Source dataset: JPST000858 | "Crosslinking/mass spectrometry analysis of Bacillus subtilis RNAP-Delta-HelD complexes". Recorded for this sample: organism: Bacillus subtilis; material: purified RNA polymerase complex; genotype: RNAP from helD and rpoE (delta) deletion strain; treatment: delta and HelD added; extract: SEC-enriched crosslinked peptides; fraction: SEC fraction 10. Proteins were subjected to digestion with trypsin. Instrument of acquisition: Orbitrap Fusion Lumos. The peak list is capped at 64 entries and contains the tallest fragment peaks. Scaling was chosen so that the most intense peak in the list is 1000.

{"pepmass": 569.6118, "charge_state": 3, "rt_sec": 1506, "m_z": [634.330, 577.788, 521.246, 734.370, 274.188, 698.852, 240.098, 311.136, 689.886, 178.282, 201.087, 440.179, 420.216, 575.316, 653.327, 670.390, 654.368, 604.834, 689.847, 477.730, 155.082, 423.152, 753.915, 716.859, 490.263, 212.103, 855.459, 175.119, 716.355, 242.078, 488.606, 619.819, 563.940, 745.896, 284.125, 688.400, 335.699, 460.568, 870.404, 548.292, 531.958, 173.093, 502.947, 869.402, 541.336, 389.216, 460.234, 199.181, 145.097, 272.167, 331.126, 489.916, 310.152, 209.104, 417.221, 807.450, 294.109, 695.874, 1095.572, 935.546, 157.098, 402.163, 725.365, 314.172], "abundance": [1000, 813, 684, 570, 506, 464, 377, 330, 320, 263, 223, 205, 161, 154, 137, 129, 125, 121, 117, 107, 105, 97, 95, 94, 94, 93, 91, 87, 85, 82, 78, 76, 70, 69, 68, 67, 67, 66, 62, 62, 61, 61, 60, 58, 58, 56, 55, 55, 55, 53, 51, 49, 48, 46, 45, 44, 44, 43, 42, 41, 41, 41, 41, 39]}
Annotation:
175.12,y1 +R
420.22,y6²⁺
477.73,y7²⁺ +D
521.25,y8²⁺ +S
577.79,y9²⁺ +L
634.33,y10²⁺ +L
698.85,y11²⁺ +E
734.37,y12²⁺ +A
489.92,y12³⁺
240.10,b2 +(pyro)-QQ
311.14,b3 +A
440.18,b4 +E
689.85,y11-H2O²⁺
725.37,y12-H2O²⁺
294.11,b3-NH3
423.15,b4-NH3
212.10,a2
563.94,parent-NH3³⁺
173.09,AE-CO internal
201.09,AE internal
314.17,AEL internal
Best match: (pyro)-QQAELLSDREQNHR
Match confidence: 99%
Alternative assignments: -
Mods: cyclisation to pyroglutamate on the N-terminus
Molecular formula: C69H111N25O26
Calculated mass: 1705.8132 Da
Precursor mass error: +0.2 ppm
Backbone bonds with an ion: 8 of 13